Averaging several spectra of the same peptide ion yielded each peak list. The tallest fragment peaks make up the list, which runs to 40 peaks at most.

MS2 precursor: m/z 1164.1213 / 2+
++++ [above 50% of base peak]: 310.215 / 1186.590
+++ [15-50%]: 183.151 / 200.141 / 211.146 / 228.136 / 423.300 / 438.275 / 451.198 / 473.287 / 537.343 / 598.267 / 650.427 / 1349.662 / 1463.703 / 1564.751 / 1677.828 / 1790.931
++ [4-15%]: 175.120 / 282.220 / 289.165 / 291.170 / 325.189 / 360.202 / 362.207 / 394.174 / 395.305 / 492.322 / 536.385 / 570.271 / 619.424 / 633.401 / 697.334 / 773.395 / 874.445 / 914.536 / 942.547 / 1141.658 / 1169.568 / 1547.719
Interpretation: [Carbamidomethyl]-GLPLVLLTNYPSQTGQDLANR [high]
Mods: carbamidomethylation on the N-terminus; Backbone bonds with an ion: 15 of 20; Species: Escherichia coli; Order not shown by the fragments: G1-L2, P11-Q13, G15-D17
Ions assigned: y1+ (175.120), internal LP-CO (183.151), a2+ (200.141), internal LP (211.146), b2+ (228.136), y2+ (289.165), internal PLV (310.215), b3+ (325.189), y3+ (360.202), internal LPLV (423.300), b4+ (438.275), y4+ (473.287), internal PLVLL (536.385), b5+ (537.343), b6+ (650.427), y7+ (773.395), y8+ (874.445), b10+ (1141.658), y11-NH3+ (1169.568), y11+ (1186.590), y12+ (1349.662), y13+ (1463.703), y14-NH3+ (1547.719), y14+ (1564.751), y15+ (1677.828), y16+ (1790.931)

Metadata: Derived from Escherichia coli. Ions fragmented via HCD.